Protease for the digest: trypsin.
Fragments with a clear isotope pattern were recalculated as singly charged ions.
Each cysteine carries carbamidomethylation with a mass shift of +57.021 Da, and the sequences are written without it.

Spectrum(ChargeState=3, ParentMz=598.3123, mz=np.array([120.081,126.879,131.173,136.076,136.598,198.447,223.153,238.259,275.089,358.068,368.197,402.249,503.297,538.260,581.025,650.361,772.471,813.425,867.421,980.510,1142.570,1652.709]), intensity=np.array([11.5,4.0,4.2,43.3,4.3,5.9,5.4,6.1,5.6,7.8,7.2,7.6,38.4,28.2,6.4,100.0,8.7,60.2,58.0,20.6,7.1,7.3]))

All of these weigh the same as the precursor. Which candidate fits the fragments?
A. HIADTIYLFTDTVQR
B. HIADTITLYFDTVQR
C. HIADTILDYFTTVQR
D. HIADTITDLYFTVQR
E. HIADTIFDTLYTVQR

D - HIADTITDLYFTVQR. Matched b and y ions per candidate: 4 for A, 4 for B, 4 for C, 8 for D and 4 for E.

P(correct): 0.99
Fragment ions:
mz,ion
120.081,immonium F
136.076,immonium Y
223.153,a(2)
402.249,y(3)
503.297,y(4)
538.260,b(5)
650.361,y(5)
813.425,y(6)
867.421,b(8)
980.510,b(9)
1142.570,y(9)